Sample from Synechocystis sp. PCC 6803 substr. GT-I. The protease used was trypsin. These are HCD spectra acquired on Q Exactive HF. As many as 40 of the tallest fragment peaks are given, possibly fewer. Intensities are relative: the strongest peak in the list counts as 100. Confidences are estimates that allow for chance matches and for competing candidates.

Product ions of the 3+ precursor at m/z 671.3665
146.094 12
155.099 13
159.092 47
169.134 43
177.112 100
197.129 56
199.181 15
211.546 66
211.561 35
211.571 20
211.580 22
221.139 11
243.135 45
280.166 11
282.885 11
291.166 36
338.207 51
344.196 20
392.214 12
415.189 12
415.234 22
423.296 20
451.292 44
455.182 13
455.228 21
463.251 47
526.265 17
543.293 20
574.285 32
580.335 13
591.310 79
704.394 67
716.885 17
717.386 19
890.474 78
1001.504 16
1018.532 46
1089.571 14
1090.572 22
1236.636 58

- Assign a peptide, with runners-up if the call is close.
  [Gln->pyro-Glu]-QILIEPVFAQWIQATSGK - 0.99

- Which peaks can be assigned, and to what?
  291.166 y3+ | 392.214 y4+ | 463.251 y5+ | 591.310 y6+ | 704.394 y7+ | 890.474 y8+ | 1018.532 y9+ | 1089.571 y10+ | 1236.636 y11+ | 716.885 y13++ | 338.207 b3+ | 451.292 b4+ | 580.335 b5+ | 574.285 y6-NH3+ | 1001.504 y9-NH3+ | 197.129 a2+ | 423.296 a4+ | 243.135 internal-IE | 344.196 internal-PVF | 415.234 internal-PVFA | 543.293 internal-PVFAQ | 159.092 imm W | 717.386 y13++ isotope

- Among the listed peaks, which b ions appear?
  b3, b4 and b5.